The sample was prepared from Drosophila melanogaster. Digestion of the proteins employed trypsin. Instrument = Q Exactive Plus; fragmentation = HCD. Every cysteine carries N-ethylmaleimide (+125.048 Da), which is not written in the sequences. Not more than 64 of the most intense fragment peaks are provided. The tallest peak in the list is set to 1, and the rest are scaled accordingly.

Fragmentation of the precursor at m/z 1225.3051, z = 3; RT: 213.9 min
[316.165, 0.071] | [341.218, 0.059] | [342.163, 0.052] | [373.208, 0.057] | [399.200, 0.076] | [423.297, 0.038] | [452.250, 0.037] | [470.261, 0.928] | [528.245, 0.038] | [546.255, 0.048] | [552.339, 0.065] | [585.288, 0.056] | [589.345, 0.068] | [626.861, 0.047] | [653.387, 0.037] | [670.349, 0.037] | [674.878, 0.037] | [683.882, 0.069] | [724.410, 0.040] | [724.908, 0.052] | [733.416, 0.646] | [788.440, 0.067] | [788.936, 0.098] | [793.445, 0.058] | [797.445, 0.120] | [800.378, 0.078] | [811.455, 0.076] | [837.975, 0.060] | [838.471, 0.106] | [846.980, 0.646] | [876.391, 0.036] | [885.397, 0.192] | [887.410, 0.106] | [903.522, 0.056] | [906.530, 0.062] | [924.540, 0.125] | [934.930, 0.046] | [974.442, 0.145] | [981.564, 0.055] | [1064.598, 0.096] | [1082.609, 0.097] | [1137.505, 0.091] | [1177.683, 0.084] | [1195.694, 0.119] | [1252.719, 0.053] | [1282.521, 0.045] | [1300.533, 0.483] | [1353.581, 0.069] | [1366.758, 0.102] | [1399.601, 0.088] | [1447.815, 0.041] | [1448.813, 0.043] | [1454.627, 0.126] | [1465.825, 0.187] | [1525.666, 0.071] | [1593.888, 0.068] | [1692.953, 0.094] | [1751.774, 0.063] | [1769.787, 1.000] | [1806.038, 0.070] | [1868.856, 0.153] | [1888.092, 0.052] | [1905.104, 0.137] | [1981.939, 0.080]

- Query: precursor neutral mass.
  The m/z less the proton mass (1.00728), all multiplied by 3, is 3672.893 Da.

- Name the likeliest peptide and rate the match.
  IPLVETGTLGTLGNVQVIVPFATESYSSSQDPPEK (95%)

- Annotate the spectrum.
  316.165 is internal PFA; 341.218 is internal QVI; 373.208 is y3; 399.200 is internal GNVQ; 423.297 is b4; 452.250 is y4-H2O; 470.261 is y4; 546.255 is internal PFATE; 552.339 is b5; 585.288 is y5; 653.387 is b6; 793.445 is b8-H2O; 800.378 is y7; 811.455 is b8; 876.391 is y16-H2O++; 885.397 is y16++; 887.410 is y8; 906.530 is b9-H2O; 924.540 is b9; 934.930 is y17++; 974.442 is y9; 981.564 is b10; 1064.598 is b11-H2O; 1082.609 is b11; 1137.505 is y10; 1177.683 is b12-H2O; 1195.694 is b12; 1252.719 is b13; 1353.581 is y12; 1366.758 is b14; 1447.815 is b15-H2O; 1448.813 is b15-NH3; 1454.627 is y13; 1465.825 is b15; 1525.666 is y14; 1593.888 is b16; 1692.953 is b17; 1751.774 is y16-H2O; 1769.787 is y16; 1806.038 is b18; 1868.856 is y17; 1888.092 is b19-NH3; 1905.104 is b19; 1981.939 is y18

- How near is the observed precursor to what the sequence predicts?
  From the calculated m/z, 1225.2998, an error of +4.4 ppm follows.